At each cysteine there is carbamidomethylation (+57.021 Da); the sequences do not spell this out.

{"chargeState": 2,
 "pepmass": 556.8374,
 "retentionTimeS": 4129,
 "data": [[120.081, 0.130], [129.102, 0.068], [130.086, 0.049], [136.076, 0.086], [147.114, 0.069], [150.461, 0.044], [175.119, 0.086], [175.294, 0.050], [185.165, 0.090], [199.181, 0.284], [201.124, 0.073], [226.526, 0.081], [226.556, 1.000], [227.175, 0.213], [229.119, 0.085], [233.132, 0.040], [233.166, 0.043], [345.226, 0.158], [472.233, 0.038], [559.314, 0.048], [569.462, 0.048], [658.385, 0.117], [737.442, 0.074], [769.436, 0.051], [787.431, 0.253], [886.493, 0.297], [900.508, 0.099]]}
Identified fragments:
* 175.119 = y1 +R
* 345.226 = y3 +GI
* 559.314 = y5 +VD
* 658.385 = y6 +V
* 787.431 = y7 +E
* 886.493 = y8 +V
* 227.175 = b2 +LL
* 199.181 = a2
Peptide candidates:
- LLVEVVDGIR, 99%
Elemental formula: C50H89N13O15
Cleavages seen: 6 of 9
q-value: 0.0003
From protein: NADH:flavin oxidoreductase/NADH oxidase N-terminal domain-containing protein (FOMPIDRAFT_1165465, S8E0P9)
Residues: 249-258
Measured neutral mass: 1111.660 Da

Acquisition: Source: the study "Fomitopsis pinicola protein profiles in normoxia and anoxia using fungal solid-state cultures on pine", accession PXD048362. Organism(s): Fomitopsis pinicola. Proteins were cut into peptides with trypsin. MS used: Orbitrap Exploris 480.